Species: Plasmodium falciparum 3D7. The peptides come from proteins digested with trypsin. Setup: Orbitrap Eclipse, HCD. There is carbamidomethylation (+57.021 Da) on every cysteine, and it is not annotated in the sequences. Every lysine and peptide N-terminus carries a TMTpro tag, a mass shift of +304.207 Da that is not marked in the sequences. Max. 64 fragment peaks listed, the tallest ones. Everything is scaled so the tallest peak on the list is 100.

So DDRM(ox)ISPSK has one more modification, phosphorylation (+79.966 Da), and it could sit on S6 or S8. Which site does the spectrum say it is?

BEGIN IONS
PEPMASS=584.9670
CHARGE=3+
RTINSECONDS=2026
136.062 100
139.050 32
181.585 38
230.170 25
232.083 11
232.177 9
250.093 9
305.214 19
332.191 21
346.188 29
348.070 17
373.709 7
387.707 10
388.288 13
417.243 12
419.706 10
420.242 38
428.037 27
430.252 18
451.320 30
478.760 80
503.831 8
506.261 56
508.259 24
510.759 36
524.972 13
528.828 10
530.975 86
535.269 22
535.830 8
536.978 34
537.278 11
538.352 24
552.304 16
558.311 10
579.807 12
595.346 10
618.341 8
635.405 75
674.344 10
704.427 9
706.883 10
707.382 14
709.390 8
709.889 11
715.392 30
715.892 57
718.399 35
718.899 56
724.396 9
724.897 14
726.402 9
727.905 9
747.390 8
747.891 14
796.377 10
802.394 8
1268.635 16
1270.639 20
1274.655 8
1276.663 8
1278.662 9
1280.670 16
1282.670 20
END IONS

Localized to S6: DDRM(ox)IS(ph)PSK. The ions y2 at 538.352 and y3 at 635.405 fit S6 and not S8.

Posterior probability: 0.99
Peak annotations: tag ion = 305.214; b3^2+ = 346.188; b4^2+ = 419.706; b1 = 420.242; y1 = 451.320; b6-H3PO4^2+ = 510.759; b2 = 535.269; y2 = 538.352; p-H3PO4^3+ = 552.304; y8-H3PO4^2+ = 618.341; y3 = 635.405; b3-NH3 = 674.344; y4-H3PO4 = 704.427